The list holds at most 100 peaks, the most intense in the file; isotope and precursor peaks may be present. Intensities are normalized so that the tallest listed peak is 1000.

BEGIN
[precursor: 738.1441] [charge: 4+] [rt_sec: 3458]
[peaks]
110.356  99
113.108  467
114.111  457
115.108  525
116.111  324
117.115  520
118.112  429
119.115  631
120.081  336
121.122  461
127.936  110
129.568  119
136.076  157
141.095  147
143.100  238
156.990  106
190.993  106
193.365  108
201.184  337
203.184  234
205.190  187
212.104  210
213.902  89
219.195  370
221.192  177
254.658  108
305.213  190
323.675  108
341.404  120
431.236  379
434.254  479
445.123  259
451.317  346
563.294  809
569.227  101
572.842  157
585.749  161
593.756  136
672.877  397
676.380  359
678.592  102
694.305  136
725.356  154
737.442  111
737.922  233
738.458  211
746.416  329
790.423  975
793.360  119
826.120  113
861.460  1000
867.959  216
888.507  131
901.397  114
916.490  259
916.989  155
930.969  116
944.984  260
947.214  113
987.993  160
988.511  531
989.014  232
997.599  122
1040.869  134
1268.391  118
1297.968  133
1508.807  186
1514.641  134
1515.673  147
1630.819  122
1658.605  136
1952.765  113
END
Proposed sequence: [iTRAQ8plex]-EELNAISGPNEFAEFYNRLK[iTRAQ8plex] (prob. 99%)
Mods: an iTRAQ 8-plex tag on the N-terminus and an iTRAQ 8-plex tag on K20 | Calculated monoisotopic mass: 2948.5493 Da | Error: -0.7 ppm | Matched intensity: 61% | Bond coverage: 14 of 19 | Neutral mass: 2948.547 Da | Residues whose order the peaks leave open: N10-E11, A13-E14, Y16-L19
Annotated peaks: 113.108 [reporter ion] | 114.111 [reporter ion] | 115.108 [reporter ion] | 116.111 [reporter ion] | 117.115 [reporter ion] | 118.112 [reporter ion] | 119.115 [reporter ion] | 121.122 [reporter ion] | 136.076 [imm. Y] | 212.104 [internal-PN] | 305.213 [whole tag] | 434.254 [b1] | 451.317 [y1] | 563.294 [b2] | 572.842 [y6^2] | 672.877 [y8^2] | 676.380 [b3] | 746.416 [y9^2] | 790.423 [b4] | 861.460 [b5] | 867.959 [y11^2] | 916.490 [y12^2] | 916.989 [y12^2 isotope] | 944.984 [y13^2] | 988.511 [y14^2] | 989.014 [y14^2 isotope] | 997.599 [y5]

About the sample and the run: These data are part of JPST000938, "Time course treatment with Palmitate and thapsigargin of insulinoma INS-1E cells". Taxon: Rattus rattus. Experimental condition: material: INS-1E insulinoma cells; strain: INS-1E. Digest: trypsin. Spectra from LTQ Orbitrap Velos, fragmentation method HCD.